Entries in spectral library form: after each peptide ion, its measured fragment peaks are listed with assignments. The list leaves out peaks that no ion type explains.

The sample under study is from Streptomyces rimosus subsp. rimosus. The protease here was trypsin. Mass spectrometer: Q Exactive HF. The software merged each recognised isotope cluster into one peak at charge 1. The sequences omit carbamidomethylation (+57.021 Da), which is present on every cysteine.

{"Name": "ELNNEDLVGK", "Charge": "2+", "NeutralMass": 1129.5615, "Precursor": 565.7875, "peakList": [[84.045,12,"imm(E-H2O)"],[84.082,12,"imm(K-NH3)"],[86.097,49,"imm(L/I)"],[87.056,20,"imm(N)"],[88.040,4,"imm(D)"],[102.056,17,"a1"],[129.103,25,"y1-H2O"],[130.087,7,"y1-NH3"],[147.113,16,"y1"],[186.124,13,"y2-H2O"],[187.108,5,"y2-NH3"],[204.135,100,"y2"],[215.140,89,"a2"],[225.124,20,"b2-H2O"],[228.135,4,"int. LN"],[229.093,8,"int. NN"],[243.135,9,"b2"],[244.094,5,"int. NE"],[303.204,34,"y3"],[339.167,10,"b3-H2O"],[359.121,8,"int. NED"],[416.288,14,"y4"],[453.210,3,"b4-H2O"],[472.204,6,"int. NEDL"],[531.316,20,"y5"],[582.248,8,"b5-H2O"],[642.349,9,"y6-H2O"],[660.357,18,"y6"],[774.401,20,"y7"],[871.419,10,"y8-NH3"],[888.443,30,"y8"]]}
Confidence: confident

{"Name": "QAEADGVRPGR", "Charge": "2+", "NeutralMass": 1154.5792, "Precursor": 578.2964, "peakList": [[84.045,2,"imm(E-H2O)"],[101.071,3,"a1"],[102.055,2,"imm(E)"],[112.087,2,"imm(R-NH3)"],[172.108,3,"a2"],[175.119,8,"y1"],[182.093,2,"b2-H2O"],[183.077,2,"b2-NH3"],[200.103,4,"b2"],[311.134,2,"b3-H2O"],[312.119,3,"b3-NH3"],[329.149,1,"b3"],[329.194,7,"y3"],[468.272,1,"y4-NH3"],[491.242,2,"b10^2+"],[497.202,2,"b5-H2O"],[569.294,19,"prec-H2O^2+"],[624.359,3,"y6-NH3"],[641.386,33,"y6"],[739.385,3,"y7-NH3"],[827.451,6,"y8"],[956.489,1,"y9"],[1155.591,100,"prec"]]}
Confidence: confident

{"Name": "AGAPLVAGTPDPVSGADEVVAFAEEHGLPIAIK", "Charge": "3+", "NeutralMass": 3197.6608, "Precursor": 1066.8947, "peakList": [[268.165,9,"int. GLP"],[282.181,13,"int. APL"],[297.156,8,"b4"],[310.212,29,"int. PLV"],[331.235,12,"y3"],[339.203,12,"int. GAPL"],[381.250,11,"int. APLV"],[382.247,17,"a5"],[409.209,10,"int. PDPV"],[410.240,30,"b5"],[438.272,16,"int. PLVAG"],[509.311,38,"b6"],[527.249,9,"int. PVSGAD"],[541.372,48,"y5"],[552.351,9,"a7"],[580.348,16,"b7"],[711.479,19,"y7"],[720.408,13,"b9-H2O"],[738.417,9,"b9"],[848.541,16,"y8"],[977.583,12,"y9"],[1106.625,9,"y10"],[1177.662,34,"y11"],[1324.728,41,"y12"],[1395.764,65,"y13"],[1494.833,49,"y14"],[1593.902,16,"y15"],[1722.942,16,"y16"],[1837.975,20,"y17"],[1909.000,9,"y18"],[1966.030,22,"y19"],[2053.072,27,"y20"],[2231.168,7,"y22-H2O"],[2249.185,100,"y22"],[2443.252,7,"y24-H2O"],[2461.266,94,"y24"],[2562.311,12,"y25"],[2601.327,11,"y26-H2O"],[2619.339,22,"y26"],[2672.356,9,"y27-H2O"],[2690.374,30,"y27"]]}
Confidence: confident

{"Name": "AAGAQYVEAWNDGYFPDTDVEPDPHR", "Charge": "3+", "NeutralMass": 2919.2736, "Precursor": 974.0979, "peakList": [[200.103,13,"b3"],[213.087,6,"int. PD"],[230.077,3,"int. ND"],[243.146,5,"a4"],[257.124,5,"int. GAQ"],[271.140,5,"b4"],[287.098,3,"int. NDG"],[314.134,4,"int. PDT"],[328.162,2,"int. AGAQ"],[392.201,3,"y3-NH3"],[399.199,4,"b5"],[409.232,76,"y3"],[429.163,10,"int. PDTD"],[528.228,3,"int. PDTDV"],[562.263,7,"b6"],[621.312,31,"y5"],[657.275,6,"int. PDTDVE"],[661.331,8,"b7"],[750.353,14,"y6"],[790.378,5,"b8"],[843.398,3,"b9-H2O"],[849.423,14,"y7"],[861.411,6,"b9"],[964.450,10,"y8"],[1047.497,5,"b10"],[1065.496,19,"y9"],[1180.524,12,"y10"],[1277.578,100,"y11"],[1424.646,31,"y12"],[1496.639,2,"b14"],[1587.710,3,"y13"],[1644.726,4,"y14"],[1759.754,4,"y15"]]}
Confidence: confident

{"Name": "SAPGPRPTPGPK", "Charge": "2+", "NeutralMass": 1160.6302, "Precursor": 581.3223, "peakList": [[84.082,6,"imm(K-NH3)"],[129.103,7,"y1-H2O"],[131.082,13,"a2"],[147.113,3,"y1"],[155.082,3,"int. PG"],[159.077,5,"b2"],[226.156,3,"y2-H2O"],[244.166,9,"y2"],[301.188,2,"y3"],[398.242,8,"y4"],[408.236,1,"int. PGPR"],[425.252,1,"y8^2+"],[493.284,3,"y10-H2O^2+"],[596.338,1,"y6"],[606.339,2,"int. PGPRPT"],[746.392,1,"b8-H2O"],[764.408,5,"b8"],[849.496,3,"y8"],[890.492,1,"a10"],[906.519,6,"y9"],[918.482,9,"b10"],[986.547,15,"y10-NH3"],[1003.571,100,"y10"],[1074.613,6,"y11"],[1161.643,79,"prec"]]}
Confidence: confident